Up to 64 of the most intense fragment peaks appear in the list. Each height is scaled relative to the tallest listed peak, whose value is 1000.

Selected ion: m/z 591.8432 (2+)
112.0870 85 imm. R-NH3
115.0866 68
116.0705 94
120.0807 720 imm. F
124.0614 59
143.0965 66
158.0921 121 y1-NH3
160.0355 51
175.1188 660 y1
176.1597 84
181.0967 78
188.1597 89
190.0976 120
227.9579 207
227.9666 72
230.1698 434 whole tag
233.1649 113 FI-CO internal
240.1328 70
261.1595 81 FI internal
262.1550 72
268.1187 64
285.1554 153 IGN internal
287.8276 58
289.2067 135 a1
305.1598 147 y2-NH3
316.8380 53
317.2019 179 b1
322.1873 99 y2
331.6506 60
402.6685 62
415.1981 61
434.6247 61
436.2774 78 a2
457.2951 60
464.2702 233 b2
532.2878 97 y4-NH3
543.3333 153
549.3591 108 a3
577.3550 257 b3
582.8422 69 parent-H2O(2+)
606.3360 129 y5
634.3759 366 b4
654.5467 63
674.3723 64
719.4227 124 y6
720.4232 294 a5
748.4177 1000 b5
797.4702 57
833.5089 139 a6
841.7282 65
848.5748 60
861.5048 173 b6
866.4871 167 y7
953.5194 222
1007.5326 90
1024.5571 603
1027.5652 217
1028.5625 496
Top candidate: [TMT6plex]-SFIGNLFR (confident, 99%)
Theoretical neutral mass: 1181.6760 Da
Mass error: -3.5 ppm
Explained intensity: 62%
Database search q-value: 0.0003
Measured neutral mass: 1181.672 Da

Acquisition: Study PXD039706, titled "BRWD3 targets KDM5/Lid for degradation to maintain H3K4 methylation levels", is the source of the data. Taxonomy: Drosophila melanogaster. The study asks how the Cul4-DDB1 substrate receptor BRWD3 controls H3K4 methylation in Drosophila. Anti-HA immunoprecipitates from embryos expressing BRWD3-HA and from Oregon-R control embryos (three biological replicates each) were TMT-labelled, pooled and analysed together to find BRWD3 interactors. Experimental condition: material: embryos; time: 18-24 h after egg laying; extract: anti-HA immunoprecipitation; mixed conditions: BRWD3-HA IP and Oregon-R control IP, 3 replicates each. Protein digestion was performed with trypsin. Instrument and fragmentation method: Orbitrap Fusion, HCD.